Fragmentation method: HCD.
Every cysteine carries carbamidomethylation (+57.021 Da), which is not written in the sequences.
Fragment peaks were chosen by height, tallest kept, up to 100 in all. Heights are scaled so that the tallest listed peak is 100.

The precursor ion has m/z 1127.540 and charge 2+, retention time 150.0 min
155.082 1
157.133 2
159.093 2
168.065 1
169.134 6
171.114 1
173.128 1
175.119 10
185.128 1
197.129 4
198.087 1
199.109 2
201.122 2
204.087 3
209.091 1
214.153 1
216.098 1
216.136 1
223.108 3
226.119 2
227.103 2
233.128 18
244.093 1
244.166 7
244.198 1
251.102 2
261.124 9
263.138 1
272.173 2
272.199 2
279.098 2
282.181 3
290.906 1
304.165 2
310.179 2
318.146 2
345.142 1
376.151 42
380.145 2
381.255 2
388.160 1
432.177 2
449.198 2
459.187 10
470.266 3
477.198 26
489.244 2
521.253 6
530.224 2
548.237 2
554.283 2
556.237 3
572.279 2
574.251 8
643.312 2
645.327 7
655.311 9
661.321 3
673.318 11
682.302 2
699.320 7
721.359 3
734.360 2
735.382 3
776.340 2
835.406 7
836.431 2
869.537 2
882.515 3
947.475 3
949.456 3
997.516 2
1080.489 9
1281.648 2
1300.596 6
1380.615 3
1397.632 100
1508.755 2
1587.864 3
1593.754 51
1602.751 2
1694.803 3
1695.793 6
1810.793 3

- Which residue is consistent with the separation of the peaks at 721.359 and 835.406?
  Observed difference: 114.047. Matching residue: asparagine (N). Residue mass: 114.043.

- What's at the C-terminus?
  Arginine, i.e. R.

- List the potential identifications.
  ALPYDTPVPGYMNNTVNTMR
How sure: 99%

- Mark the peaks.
  y12 = 1397.632 | y14 = 1593.754 | PYD internal = 376.151 | PYDT internal = 477.198 | PY-CO internal = 233.128 | PYDTPV internal = 673.318 | y1 = 175.119 | y9 = 1080.489 | PY internal = 261.124 | PYDTP internal = 574.251 | y7 = 835.406 | y12^2+ = 699.320 | y15 iso1 = 1695.793 | PV-CO internal = 169.134 | y4 = 521.253 | PV internal = 197.129 | y8 = 949.456 | y12-NH3 = 1380.615 | y15 = 1694.803 | b3 = 282.181 | b6 = 661.321 | y6 = 721.359 | PGY internal = 318.146 | YDT internal = 380.145 | TP internal = 199.109 | YD internal = 279.098 | b6-H2O = 643.312 | a2 = 157.133 | TV internal = 201.122 | YD-CO internal = 251.102 | b2 = 185.128 | NT-H2O internal = 198.087 | NT internal = 216.098 | TP-CO internal = 171.114 | TV-CO internal = 173.128 | PG internal = 155.082

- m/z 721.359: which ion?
  Ion y6 is the peak at m/z 721.359: the last 6 residues (TVNTMR), charge 1+.

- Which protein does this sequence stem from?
  Glycogen phosphorylase, liver form (PYGL, P06737), residues 224 to 243.